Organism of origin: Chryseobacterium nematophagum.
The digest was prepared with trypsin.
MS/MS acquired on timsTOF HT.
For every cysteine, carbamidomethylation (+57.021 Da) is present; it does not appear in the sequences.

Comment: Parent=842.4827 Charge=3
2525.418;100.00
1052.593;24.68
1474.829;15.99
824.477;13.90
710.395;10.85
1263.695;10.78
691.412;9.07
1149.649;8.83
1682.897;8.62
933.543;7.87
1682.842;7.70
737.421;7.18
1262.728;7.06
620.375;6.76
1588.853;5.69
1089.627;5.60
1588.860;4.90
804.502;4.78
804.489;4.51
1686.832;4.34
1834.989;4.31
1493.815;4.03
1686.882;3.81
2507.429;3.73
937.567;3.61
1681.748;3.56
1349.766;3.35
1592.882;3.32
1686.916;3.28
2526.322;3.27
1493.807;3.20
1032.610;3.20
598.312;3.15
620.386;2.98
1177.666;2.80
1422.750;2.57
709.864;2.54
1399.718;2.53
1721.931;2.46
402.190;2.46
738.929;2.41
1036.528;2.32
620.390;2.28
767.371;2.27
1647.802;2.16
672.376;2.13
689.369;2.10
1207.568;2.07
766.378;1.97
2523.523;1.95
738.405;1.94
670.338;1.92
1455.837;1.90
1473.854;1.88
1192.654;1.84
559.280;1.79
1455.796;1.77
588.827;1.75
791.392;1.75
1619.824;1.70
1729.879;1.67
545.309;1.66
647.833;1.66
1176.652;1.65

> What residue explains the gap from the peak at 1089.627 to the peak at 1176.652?
Observed difference: 87.025. Matching residue: serine (S). Residue mass: 87.032.

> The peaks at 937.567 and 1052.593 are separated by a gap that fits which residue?
Between the peaks lies a gap of 115.026, matching aspartate (D), for which the residue mass is 115.027.

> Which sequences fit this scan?
MNRPVIIIDPLSSGVELAPTFKK
ID confidence: 99%

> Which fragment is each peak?
b3: 402.19
y10^2: 545.31
y11^2: 588.83
b5: 598.31
y5: 620.38
y6: 691.41
b13-NH3^2: 710.40
y14^2: 737.42
b14-H2O^2: 738.41
y7: 804.50
b7: 824.48
y8: 933.54
b8: 937.57
y9: 1032.61
b9: 1052.59
y10: 1089.63
b10: 1149.65
y11: 1176.65
b11: 1262.73
y12: 1263.70
b12: 1349.77
y14-H2O: 1455.84
y14: 1473.85
b14: 1493.82
y15: 1588.86
b15: 1592.88
b16: 1721.93
b17: 1834.99
prec: 2525.42